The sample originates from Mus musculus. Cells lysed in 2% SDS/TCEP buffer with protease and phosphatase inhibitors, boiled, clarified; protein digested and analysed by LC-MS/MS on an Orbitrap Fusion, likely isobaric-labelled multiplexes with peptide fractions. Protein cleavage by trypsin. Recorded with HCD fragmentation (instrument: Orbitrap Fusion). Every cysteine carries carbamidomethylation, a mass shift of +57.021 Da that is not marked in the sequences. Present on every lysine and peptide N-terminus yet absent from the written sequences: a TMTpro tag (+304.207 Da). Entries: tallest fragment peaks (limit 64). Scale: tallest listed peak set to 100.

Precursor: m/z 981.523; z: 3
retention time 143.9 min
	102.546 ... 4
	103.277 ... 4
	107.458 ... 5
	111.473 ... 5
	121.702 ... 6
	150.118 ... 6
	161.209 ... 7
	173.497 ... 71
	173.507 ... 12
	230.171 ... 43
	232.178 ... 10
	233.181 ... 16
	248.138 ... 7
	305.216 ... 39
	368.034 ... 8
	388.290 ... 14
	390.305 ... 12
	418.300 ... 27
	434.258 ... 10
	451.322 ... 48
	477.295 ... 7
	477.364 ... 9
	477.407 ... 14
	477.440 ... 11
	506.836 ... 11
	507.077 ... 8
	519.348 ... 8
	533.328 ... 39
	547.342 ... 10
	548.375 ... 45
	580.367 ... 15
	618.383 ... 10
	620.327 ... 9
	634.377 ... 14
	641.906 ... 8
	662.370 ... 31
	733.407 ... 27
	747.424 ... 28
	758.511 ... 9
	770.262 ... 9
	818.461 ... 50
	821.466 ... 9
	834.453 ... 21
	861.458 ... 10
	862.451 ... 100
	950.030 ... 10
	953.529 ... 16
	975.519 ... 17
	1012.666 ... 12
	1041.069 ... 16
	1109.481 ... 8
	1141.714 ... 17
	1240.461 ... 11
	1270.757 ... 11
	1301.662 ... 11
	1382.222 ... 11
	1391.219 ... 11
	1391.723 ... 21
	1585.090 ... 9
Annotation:
451.322	y1
580.367	y2
1012.666	y3
506.836	y3++
1141.714	y4
1270.757	y5
821.466	y8++
1041.069	y12++
418.300	b1
533.328	b2
662.370	b3
733.407	b4
862.451	b5
1301.662	b9
390.305	a1
634.377	a3
834.453	a5
975.519	prec-H2O+++
305.216	whole tag
Sequence: IDEAEPLNDEELEEKEK (prob. 99%)
Mods: only the fixed ones; Molecular formula: C109[13C]21H211N23[15N]6O46; Theoretical neutral mass: 2941.5590 Da; Bonds covered: 11 of 16; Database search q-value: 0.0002; Source protein: SWI/SNF-related matrix-associated actin-dependent regulator of chromatin subfamily A member 5 (Smarca5, Q91ZW3); Precursor neutral mass: 2941.547 Da; Order taken from the database: P6-D9, E10-L12